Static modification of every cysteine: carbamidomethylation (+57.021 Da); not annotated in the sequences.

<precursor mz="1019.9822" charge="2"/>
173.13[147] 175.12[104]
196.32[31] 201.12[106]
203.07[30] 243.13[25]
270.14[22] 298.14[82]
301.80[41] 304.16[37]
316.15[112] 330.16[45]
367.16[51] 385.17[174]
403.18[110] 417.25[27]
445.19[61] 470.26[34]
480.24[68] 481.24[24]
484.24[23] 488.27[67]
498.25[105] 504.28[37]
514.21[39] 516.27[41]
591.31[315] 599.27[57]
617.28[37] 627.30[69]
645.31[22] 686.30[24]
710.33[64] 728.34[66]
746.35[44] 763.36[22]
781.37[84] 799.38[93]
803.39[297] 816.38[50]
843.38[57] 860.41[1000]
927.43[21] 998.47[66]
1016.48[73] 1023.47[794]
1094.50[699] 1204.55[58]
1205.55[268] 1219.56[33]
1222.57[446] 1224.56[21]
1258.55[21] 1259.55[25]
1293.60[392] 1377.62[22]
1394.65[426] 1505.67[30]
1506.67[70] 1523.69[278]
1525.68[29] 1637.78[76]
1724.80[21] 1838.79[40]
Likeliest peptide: SIDSLETAQAYGPDSSLER (99%)
Molecular formula: C85H135N23O35; Calculated mass: 2037.9491 Da; Mass error: +0.4 ppm; Bonds covered: 16 of 18; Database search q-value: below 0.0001; Protein match: Vps53 N-terminal domain-containing protein (SMACR_00408, A0A8S8ZRI7); Species: Sordaria macrospora; Observed mass: 2037.950 Da
Peak identities:
173.13	a(2)
175.12	y(1)
201.12	b(2)
203.07	int. DS
243.13	int. LE
298.14	b(3)-18
304.16	y(2)
316.15	b(3)
330.16	int. SLE
385.17	b(4)-18
403.18	b(4)
417.25	y(3)
445.19	int. DSLE
488.27	a(5)
498.25	b(5)-18
504.28	y(4)
516.27	b(5)
591.31	y(5)
627.30	b(6)-18
645.31	b(6)
728.34	b(7)-18
746.35	b(7)
799.38	b(8)-18
803.39	y(7)
843.38	y(8)-17
860.41	y(8)
927.43	b(9)-18
998.47	b(10)-18
1016.48	b(10)
1023.47	y(9)
1094.50	y(10)
1204.55	y(11)-18
1205.55	y(11)-17
1222.57	y(11)
1293.60	y(12)
1377.62	y(13)-17
1394.65	y(13)
1505.67	y(14)-18
1506.67	y(14)-17
1523.69	y(14)

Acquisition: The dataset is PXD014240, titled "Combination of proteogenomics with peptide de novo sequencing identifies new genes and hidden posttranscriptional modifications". The sample comes from Sordaria macrospora. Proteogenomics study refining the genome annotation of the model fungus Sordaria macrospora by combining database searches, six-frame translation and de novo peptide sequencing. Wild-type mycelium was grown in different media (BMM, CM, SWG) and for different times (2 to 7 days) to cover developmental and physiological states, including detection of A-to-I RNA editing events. The peptides result from digestion with trypsin.